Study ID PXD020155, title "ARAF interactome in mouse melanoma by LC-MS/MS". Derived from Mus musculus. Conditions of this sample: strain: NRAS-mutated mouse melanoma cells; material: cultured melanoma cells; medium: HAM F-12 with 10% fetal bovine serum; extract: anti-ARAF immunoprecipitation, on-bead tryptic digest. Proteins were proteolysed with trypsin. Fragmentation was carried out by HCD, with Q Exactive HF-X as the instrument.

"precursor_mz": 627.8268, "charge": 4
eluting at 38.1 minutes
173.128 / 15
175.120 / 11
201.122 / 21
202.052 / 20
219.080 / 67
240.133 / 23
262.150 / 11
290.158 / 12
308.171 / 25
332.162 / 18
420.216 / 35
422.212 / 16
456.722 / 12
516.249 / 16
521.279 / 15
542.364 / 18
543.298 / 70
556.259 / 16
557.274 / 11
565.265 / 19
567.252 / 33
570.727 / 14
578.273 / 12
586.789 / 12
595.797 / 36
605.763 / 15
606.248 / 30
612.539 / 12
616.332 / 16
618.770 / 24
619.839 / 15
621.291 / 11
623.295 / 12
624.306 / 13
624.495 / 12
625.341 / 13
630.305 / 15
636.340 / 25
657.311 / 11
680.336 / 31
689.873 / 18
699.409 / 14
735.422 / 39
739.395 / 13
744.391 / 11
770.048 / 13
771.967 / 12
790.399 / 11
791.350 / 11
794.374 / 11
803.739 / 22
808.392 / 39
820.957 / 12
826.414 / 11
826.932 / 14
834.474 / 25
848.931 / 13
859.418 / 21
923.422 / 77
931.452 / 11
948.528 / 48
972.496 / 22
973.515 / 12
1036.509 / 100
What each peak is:
542.364 y5
625.341 y11++
689.873 y12++
739.395 y13++
770.048 y20+++
803.739 y21+++
201.122 b2
422.212 b7++
516.249 b9++
630.305 b11++
616.332 y11-H2O++
456.722 b8-H2O++
557.274 b10-NH3++
621.291 b11-H2O++
173.128 a2
Peptide call: VTFRHDSSTVEVQDDHIKGPLK 90%
PTMs: none; Calculated mass: 2507.2769 Da; Share of listed intensity explained: 17%; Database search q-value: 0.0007; From protein: AT-rich interactive domain-containing protein 4B (Arid4b, A2CG63); Residues: 40-61; Species: Mus musculus; Observed mass: 2507.278 Da; Order not shown by the fragments: F3-S7, S8-T9, V12-I17, K18-K22
Probable co-eluting peptide: AM[Oxidation]LDQLM[Oxidation]GTSR, charge 2, m/z 627.79; its peaks: y1 175.120, b2 219.080, y2 262.150, b3 332.162, y4 420.216, y5 567.252, y6 680.336, y7 808.392, y8 923.422, y9 1036.509